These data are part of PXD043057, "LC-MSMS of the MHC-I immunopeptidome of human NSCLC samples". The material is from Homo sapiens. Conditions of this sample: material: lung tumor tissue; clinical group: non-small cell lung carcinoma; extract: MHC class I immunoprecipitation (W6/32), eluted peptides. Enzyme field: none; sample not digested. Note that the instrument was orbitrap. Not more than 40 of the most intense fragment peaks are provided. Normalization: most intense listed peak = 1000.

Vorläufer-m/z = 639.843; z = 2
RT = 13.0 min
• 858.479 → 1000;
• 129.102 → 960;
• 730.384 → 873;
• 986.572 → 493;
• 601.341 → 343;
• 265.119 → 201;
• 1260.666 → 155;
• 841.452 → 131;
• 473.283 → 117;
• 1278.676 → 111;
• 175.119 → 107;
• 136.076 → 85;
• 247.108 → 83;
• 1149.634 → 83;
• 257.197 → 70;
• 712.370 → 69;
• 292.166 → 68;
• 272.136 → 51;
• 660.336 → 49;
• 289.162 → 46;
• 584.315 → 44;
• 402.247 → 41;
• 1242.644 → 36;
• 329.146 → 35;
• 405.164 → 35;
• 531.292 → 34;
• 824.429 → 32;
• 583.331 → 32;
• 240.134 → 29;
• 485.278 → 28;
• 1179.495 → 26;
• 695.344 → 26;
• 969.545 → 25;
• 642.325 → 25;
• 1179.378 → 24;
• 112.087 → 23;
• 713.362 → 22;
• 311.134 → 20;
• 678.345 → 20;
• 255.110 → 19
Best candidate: EYKKEQAINR
Confidence: secure, 99%
Mods: none | Monoisotopic mass: 1277.6728 Da | Backbone bonds with an ion: 9 of 9 | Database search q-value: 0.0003 | Organism: Homo sapiens | Residues whose order the peaks leave open: none
Ion assignments: 175.119 y1 +R, 289.162 y2 +N, 402.247 y3 +I, 473.283 y4 +A, 601.341 y5 +Q, 730.384 y6 +E, 858.479 y7 +K, 986.572 y8 +K, 1149.634 y9 +Y, 678.345 b5, 272.136 y2-17, 584.315 y5-17, 712.370 y6-18, 713.362 y6-17, 841.452 y7-17, 969.545 y8-17, 485.278 y8-17^2, 531.292 b4-18, 660.336 b5-18, 265.119 a2, 1278.676 prec, 257.197 KK internal, 292.166 YK internal, 311.134 EQA-18 internal, 329.146 EQA internal, 112.087 imm R-17, 136.076 imm Y